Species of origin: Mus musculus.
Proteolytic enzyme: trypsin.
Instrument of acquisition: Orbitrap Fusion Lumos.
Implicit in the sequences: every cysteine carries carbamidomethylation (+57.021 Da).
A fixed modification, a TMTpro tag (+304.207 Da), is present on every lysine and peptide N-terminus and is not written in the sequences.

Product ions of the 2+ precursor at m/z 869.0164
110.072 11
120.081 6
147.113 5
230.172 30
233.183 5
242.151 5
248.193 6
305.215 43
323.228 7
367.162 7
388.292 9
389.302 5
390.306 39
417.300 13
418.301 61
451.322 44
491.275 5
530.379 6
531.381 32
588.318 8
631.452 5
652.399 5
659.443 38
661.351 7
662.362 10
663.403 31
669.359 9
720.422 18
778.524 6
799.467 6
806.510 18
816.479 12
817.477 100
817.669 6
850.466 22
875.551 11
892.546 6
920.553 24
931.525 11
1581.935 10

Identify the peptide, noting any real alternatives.
- IIQFNPGPDK, probability 0.99

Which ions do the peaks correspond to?
451.322 -> y1 | 663.403 -> y3 | 720.422 -> y4 | 817.477 -> y5 | 931.525 -> y6 | 418.301 -> b1 | 531.381 -> b2 | 659.443 -> b3 | 806.510 -> b4 | 920.553 -> b5 | 799.467 -> y5-H2O | 390.306 -> a1 | 631.452 -> a3 | 242.151 -> internal IQ | 367.162 -> internal PGPD | 120.081 -> F immonium | 305.215 -> whole tag

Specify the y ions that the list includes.
y1, y3, y4, y5 and y6.